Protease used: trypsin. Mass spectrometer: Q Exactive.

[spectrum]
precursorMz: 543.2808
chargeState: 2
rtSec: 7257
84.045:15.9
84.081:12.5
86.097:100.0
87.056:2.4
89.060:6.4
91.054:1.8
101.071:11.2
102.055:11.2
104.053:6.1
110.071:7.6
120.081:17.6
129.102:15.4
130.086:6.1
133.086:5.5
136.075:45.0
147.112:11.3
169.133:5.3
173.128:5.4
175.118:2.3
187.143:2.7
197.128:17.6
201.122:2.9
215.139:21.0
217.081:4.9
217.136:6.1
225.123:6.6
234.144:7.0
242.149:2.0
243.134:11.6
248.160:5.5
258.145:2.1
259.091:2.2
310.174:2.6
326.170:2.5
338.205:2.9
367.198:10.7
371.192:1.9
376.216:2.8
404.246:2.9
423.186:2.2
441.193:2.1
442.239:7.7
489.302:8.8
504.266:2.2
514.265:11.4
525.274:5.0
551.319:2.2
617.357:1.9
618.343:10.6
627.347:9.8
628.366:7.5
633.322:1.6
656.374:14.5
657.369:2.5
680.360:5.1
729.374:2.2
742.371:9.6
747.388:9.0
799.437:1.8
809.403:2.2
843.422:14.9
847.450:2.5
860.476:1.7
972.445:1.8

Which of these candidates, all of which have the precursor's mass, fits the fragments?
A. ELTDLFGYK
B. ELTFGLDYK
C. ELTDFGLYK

It's A: ELTDLFGYK.

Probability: 0.99
Fragment ions: 86.097 = imm. L/I, 136.075 = imm. Y, 215.139 = a2, 120.081 = imm. F, 84.045 = imm. E-H2O, 129.102 = y1-H2O, 843.422 = y7, 84.081 = imm. K-NH3, 243.134 = b2, 514.265 = y4, 147.112 = y1, 102.055 = a1, 367.198 = y3, 627.347 = y5, 742.371 = y6, 225.123 = b2-H2O, 130.086 = y1-NH3, 217.081 = internal TD, 310.174 = y2, 326.170 = b3-H2O, 441.193 = b4-H2O